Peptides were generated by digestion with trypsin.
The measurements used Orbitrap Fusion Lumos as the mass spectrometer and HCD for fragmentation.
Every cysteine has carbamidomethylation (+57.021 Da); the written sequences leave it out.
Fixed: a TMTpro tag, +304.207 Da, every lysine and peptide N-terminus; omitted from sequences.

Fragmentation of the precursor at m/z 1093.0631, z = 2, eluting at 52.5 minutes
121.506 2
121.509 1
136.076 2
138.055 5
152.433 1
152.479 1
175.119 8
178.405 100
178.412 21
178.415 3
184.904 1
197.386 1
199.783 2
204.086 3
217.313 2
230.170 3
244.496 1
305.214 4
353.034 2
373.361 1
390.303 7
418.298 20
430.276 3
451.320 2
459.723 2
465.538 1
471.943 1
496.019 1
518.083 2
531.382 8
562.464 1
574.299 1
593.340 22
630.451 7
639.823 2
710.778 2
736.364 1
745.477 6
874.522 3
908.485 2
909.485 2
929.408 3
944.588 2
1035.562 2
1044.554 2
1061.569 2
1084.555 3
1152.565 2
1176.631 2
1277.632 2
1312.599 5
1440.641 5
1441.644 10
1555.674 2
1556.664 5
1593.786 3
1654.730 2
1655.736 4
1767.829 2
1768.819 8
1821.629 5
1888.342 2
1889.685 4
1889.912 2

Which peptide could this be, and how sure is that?
- ILVDECNEVTDYAIAR (0.99)

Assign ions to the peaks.
136.076,imm. Y
175.119,y1
305.214,whole tag
390.303,a1
418.298,b1
430.276,y4
531.382,b2
593.340,y5
630.451,b3
745.477,b4
874.522,b5
908.485,y8
1084.555,precursor-NH3(2+)
1277.632,b8
1440.641,y12
1555.674,y13
1654.730,y14
1767.829,y15

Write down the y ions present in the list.
y1, y4, y5, y8, y12, y13, y14 and y15.

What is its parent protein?
DNA replication licensing factor MCM6 (MCM6, Q14566), residues 535 to 550.

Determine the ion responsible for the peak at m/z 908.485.
m/z 908.485 is y8: the last 8 residues (VTDYAIAR), charge 1+.

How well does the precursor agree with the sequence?
The error is +2.7 ppm relative to the theoretical m/z of 1093.0601.